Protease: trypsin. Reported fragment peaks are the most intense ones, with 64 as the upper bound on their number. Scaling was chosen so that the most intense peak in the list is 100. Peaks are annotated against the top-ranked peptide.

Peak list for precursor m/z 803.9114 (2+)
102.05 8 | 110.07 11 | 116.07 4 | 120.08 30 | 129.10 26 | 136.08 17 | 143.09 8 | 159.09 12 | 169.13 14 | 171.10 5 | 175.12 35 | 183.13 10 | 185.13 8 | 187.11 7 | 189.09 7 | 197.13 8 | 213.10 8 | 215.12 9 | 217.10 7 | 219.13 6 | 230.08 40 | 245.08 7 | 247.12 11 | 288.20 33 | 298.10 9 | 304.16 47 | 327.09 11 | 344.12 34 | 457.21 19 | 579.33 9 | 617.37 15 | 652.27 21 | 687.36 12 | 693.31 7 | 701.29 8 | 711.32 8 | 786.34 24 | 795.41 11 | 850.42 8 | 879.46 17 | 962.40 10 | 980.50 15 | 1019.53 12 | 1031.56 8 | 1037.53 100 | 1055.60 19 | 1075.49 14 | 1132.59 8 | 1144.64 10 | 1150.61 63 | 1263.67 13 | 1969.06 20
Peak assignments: 120.08 (imm(F)), 175.12 (y1), 230.08 (b2), 288.20 (y2), 327.09 (b3-NH3), 344.12 (b3), 457.21 (b4), 617.37 (y5), 711.32 (b7-NH3), 879.46 (y7), 980.50 (y8), 1019.53 (y9-H2O), 1037.53 (y9), 1132.59 (y10-H2O), 1150.61 (y10)
Best match: DNNLLGTFDLTDIR
Posterior probability: 99%
Mods: none | Formula: C69H111N19O25 | Error: +5.2 ppm | Intensity explained: 50% | Backbone bonds with an ion: 9 of 13 | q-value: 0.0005 | Neutral mass: 1605.808 Da